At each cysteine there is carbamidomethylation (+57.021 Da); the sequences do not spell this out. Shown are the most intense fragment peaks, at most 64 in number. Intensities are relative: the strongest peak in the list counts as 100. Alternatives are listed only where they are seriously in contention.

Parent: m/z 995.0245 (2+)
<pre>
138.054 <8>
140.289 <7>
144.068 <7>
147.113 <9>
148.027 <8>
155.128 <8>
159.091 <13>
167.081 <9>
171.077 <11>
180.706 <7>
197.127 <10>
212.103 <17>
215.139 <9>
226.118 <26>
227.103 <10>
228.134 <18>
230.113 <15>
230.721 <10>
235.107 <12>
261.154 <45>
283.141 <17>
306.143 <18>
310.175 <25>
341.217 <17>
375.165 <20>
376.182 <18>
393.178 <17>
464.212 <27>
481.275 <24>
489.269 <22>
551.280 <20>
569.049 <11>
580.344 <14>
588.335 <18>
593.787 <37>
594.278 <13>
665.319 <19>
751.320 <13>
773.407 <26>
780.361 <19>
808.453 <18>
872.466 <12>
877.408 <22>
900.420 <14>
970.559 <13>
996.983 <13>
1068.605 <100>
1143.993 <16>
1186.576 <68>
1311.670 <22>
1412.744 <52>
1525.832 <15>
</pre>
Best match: ASAYALTDQPVVNAVIDNK
ID confidence: 90%
Other contenders: none
Chemical formula: C87H141N23O30; Precursor mass error: +6.5 ppm; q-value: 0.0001; Taxon: Mytilus edulis; Precursor neutral mass: 1988.034 Da; Stretches of unproven order: A1-A3, D8-Q9, P10-V12, N13-A14
Assignments:
<pre>
138.054 <8> unknown
140.289 <7> unknown
144.068 <7> unknown
147.113 <9> y1
148.027 <8> unknown
155.128 <8> unknown
159.091 <13> unknown
167.081 <9> unknown
171.077 <11> unknown
180.706 <7> unknown
197.127 <10> int(PV)
212.103 <17> b3-H2O
215.139 <9> int(LT)
226.118 <26> int(QP)
227.103 <10> unknown
228.134 <18> unknown
230.113 <15> b3
230.721 <10> unknown
235.107 <12> int(AY)
261.154 <45> y2
283.141 <17> unknown
306.143 <18> int(AYA)
310.175 <25> unknown
341.217 <17> unknown
375.165 <20> b4-H2O
376.182 <18> y3
393.178 <17> b4
464.212 <27> b5
481.275 <24> int(PVVNA)
489.269 <22> y4
551.280 <20> unknown
569.049 <11> unknown
580.344 <14> int(PVVNAV)
588.335 <18> y5
593.787 <37> unknown
594.278 <13> unknown
665.319 <19> unknown
751.320 <13> unknown
773.407 <26> y7
780.361 <19> unknown
808.453 <18> unknown
872.466 <12> unknown
877.408 <22> unknown
900.420 <14> unknown
970.559 <13> unknown
996.983 <13> unknown
1068.605 <100> y10
1143.993 <16> unknown
1186.576 <68> unknown
1311.670 <22> y12
1412.744 <52> y13
1525.832 <15> y14
</pre>

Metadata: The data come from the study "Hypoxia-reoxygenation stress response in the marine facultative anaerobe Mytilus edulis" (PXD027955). The biological source of the sample is Mytilus edulis. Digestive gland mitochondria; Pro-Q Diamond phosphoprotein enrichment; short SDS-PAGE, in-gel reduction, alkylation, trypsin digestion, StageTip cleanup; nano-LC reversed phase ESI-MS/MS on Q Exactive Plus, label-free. Sample conditions: material: digestive gland mitochondria; extract: phosphoprotein enrichment; treatment: hypoxia-reoxygenation (10 min anoxia, 15 min reoxygenation). The proteins were cleaved with trypsin.